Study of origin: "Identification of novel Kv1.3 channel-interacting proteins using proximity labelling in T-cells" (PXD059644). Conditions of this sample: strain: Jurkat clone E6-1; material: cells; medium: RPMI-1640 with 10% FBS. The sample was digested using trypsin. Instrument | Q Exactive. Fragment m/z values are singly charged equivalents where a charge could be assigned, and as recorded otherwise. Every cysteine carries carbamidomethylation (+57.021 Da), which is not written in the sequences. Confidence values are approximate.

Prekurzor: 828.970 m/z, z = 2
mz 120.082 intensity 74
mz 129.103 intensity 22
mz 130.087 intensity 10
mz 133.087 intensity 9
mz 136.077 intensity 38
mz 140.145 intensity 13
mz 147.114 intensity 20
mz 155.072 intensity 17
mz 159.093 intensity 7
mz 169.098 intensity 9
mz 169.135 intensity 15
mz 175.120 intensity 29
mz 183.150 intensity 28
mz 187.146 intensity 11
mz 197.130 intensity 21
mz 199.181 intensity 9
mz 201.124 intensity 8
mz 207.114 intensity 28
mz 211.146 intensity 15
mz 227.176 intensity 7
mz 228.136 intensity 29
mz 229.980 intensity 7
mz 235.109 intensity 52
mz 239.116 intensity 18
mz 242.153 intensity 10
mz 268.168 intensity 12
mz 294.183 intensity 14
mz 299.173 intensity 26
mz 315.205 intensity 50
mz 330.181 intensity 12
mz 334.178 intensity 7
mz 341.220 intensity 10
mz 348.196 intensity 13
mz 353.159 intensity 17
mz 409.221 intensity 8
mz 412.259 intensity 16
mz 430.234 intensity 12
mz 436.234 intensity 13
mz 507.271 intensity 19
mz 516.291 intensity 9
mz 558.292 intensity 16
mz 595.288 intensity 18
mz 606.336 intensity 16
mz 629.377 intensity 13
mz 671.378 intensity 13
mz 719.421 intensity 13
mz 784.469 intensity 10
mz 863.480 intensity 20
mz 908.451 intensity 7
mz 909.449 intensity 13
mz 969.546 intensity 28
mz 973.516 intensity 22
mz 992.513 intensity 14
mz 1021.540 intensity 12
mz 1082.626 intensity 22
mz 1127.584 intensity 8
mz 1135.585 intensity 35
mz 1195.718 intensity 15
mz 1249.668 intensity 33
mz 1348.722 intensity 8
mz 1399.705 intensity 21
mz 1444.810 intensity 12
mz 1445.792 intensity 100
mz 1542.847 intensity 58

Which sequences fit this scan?
YAVQLINALIQDPAK - 99%

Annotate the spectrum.
129.103 (y1-H2O) | 130.087 (y1-NH3) | 136.077 (Imm-Y) | 147.114 (y1) | 201.124 (y2-NH3) | 207.114 (a2) | 235.109 (b2) | 299.173 (int AVQ) | 315.205 (y3) | 334.178 (b3) | 341.220 (int VQL) | 412.259 (int AVQL) | 430.234 (y4) | 558.292 (y5) | 671.378 (y6) | 784.469 (y7) | 969.546 (y9) | 1082.626 (y10) | 1195.718 (y11)

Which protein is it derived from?
Ankyrin repeat and KH domain-containing protein 1 (ANKHD1, Q8IWZ3), residues 1754 to 1768.

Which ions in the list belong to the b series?
b2 and b3.